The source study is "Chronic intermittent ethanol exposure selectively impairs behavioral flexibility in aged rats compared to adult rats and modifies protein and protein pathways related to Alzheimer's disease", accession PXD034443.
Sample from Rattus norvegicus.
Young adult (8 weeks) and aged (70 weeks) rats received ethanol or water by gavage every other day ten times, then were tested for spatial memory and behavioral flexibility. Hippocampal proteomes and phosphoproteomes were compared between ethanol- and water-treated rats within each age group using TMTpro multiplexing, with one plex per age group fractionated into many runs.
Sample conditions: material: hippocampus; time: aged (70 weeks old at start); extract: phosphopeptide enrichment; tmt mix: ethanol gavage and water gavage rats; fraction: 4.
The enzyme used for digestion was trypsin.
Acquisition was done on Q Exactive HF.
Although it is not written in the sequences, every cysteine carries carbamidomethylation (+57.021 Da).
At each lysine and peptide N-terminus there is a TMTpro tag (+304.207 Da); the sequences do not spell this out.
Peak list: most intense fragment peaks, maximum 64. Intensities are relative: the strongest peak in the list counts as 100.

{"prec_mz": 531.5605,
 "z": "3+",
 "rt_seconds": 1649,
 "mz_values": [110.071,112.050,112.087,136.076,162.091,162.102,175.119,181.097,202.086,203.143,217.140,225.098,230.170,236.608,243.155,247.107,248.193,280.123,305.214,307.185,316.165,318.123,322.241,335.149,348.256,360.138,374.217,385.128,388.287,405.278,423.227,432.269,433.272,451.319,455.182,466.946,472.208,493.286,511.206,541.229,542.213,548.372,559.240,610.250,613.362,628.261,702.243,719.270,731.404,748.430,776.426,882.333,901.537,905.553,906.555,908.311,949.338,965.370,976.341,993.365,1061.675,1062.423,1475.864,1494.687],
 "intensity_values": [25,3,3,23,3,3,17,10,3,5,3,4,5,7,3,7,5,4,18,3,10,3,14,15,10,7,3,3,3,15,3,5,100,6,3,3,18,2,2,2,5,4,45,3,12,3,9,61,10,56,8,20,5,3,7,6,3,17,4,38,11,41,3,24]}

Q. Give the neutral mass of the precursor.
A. A neutral mass of 1591.660 Da follows from (m/z − 1.00728) × 3.

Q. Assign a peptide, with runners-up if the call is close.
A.
* QPT(+79.97)YCSHCR, probability 0.99

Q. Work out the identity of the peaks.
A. 175.119: y1 +R, 335.149: y2 +C, 472.208: y3 +H, 236.608: y3++, 559.240: y4 +S, 280.123: y4++, 719.270: y5 +C, 360.138: y5++, 882.333: y6 +Y, 433.272: b1 +Q, 318.123: y2-NH3, 455.182: y3-NH3, 541.229: y4-H2O, 542.213: y4-NH3, 702.243: y5-NH3, 965.370: y7-H3PO4, 1062.423: y8-H3PO4, 613.362: b3-H3PO4, 776.426: b4-H3PO4, 405.278: a1, 225.098: int. SH, 385.128: int. CSH, 110.071: immonium H, 112.087: immonium R-NH3, 136.076: immonium Y, 305.214: cleaved tag

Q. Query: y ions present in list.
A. y1, y2, y3, y4, y5 and y6.

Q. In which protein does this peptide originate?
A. Protein kinase C epsilon type (Prkce, P09216), residues 179 to 187 (other genes whose proteins hold it: 1).

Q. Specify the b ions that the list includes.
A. b1.